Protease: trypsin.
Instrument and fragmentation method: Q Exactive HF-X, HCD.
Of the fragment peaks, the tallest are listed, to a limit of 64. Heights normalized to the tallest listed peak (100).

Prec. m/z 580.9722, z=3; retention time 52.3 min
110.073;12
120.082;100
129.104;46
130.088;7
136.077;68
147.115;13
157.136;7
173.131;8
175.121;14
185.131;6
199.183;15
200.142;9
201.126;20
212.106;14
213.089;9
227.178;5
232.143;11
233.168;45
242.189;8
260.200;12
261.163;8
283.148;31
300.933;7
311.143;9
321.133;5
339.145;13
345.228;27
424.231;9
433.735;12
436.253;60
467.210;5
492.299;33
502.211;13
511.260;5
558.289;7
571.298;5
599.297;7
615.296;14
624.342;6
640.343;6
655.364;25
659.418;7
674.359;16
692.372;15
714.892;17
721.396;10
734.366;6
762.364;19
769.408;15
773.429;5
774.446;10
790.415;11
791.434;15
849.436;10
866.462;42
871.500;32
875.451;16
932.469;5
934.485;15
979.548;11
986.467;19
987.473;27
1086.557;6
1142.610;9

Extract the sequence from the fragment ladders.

The precursor at m/z 580.9722, charge 3+, has a neutral mass of 1739.895 Da.

y series, C-terminal end first, starting from the mass of water plus a proton (19.018):
y1 175.121: +156.103 = R
y2 232.143: +57.022 = G
y3 345.228: +113.085 = L/I
y4 492.299: +147.071 = F
y5 655.364: +163.065 = Y
y6 769.408: +114.044 = N
y7 866.462: +97.054 = P
y8 979.548: +113.086 = L/I
y9 1142.610: +163.062 = Y
Spacing between the final y ion and MH+: 598.29 = a stretch that the mass alone does not identify

b ions read from the N-terminal end; the starting point is a proton (1.007):
b2 261.163: +260.156 = a mass that would fit F + L/I
b? 599.297: +338.134 = a stretch that the mass alone does not identify
b? 762.364: +163.067 = Y
b? 875.451: +113.087 = L/I
b? 1086.557: +211.106 = a mass that would fit N + P

Combined: <260.156><338.134>YLPNYFLGR. These steps give only the mass of each gap. I and L are not distinguished.

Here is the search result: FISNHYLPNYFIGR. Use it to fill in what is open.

260.156 Da is FI, whose residues add up to 260.152.
338.134 Da is SNH, whose residues add up to 338.134.
Its calculated mass is 1739.878 Da, and the precursor gives 1739.895.

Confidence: almost certain
Fragment matches:
| m/z | ion |
|---|---|
| 120.082 | F immonium |
| 136.077 | Y immonium |
| 233.168 | a2+ |
| 866.462 | y7+ |
| 492.299 | y4+ |
| 283.148 | int(YF-CO) |
| 345.228 | y3+ |
| 655.364 | y5+ |
| 201.126 | int(IS) |
| 762.364 | b6+ |
| 875.451 | b7+ |
| 769.408 | y6+ |
| 212.106 | int(PN) |
| 175.121 | y1+ |
| 339.145 | int(SNH) |
| 502.211 | int(SNHY) |
| 433.735 | y7++ |
| 110.073 | H immonium |
| 232.143 | y2+ |
| 979.548 | y8+ |
| 849.436 | y7-NH3+ |
| 424.231 | int(YFI) |
| 311.143 | int(YF) |
| 1142.610 | y9+ |
| 261.163 | b2+ |
| 173.131 | int(IS-CO) |
| 599.297 | b5+ |
| 1086.557 | b9+ |
| 734.366 | a6+ |
| 640.343 | y10++ |
| 321.133 | int(SNH-H2O) |